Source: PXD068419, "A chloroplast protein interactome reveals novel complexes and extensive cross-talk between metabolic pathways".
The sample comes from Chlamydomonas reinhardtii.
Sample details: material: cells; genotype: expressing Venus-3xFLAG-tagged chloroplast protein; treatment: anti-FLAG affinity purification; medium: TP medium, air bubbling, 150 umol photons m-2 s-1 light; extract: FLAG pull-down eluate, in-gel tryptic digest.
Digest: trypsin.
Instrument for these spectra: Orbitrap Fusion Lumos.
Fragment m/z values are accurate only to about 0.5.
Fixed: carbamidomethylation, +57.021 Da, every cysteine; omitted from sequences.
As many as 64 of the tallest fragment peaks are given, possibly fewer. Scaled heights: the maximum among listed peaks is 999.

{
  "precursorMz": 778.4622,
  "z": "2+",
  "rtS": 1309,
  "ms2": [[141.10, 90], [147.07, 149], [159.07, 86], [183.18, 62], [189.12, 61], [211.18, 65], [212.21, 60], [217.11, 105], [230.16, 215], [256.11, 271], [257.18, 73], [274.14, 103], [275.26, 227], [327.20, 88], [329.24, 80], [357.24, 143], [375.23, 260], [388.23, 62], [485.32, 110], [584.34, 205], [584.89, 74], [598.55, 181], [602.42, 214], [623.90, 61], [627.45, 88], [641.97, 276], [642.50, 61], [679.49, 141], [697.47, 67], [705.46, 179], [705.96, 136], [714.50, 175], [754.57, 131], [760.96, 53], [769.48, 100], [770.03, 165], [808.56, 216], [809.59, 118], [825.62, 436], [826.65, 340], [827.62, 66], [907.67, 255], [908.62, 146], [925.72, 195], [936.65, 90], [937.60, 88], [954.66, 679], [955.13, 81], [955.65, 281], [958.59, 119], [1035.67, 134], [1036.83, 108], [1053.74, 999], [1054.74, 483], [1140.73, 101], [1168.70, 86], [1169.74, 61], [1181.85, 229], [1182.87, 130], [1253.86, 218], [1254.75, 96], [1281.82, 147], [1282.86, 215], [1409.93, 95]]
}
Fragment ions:
y1 147.07
y2 275.26
y3 388.23
y5 598.55
y6 754.57
y7 825.62
y8 954.66
y9 1053.74
y10 1181.85
y11 1282.86
y11^2 641.97
b2 159.07
b3 274.14
b4 375.23
b6 602.42
b9 958.59
b11 1168.70
b11^2 584.89
b12 1281.82
b13 1409.93
b13^2 705.46
y7-NH3 808.56
y8-H2O 936.65
y9-H2O 1035.67
b2-H2O 141.10
b3-H2O 256.11
b4-H2O 357.24
b5-H2O 485.32
b6-H2O 584.34
a11 1140.73
precursor-H2O^2 769.48
y7-NH3 13C 809.59
y9-H2O 13C 1036.83
y9 13C 1054.74
b11 13C 1169.74
y10 13C 1182.87
Candidate sequences:
1. GTDTKVEARPLIKK - 0.99
Molecular formula: C68H122N20O21
Calculated mass: 1554.9093 Da
Error: +0.3 ppm
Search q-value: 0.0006
Neutral mass: 1554.910 Da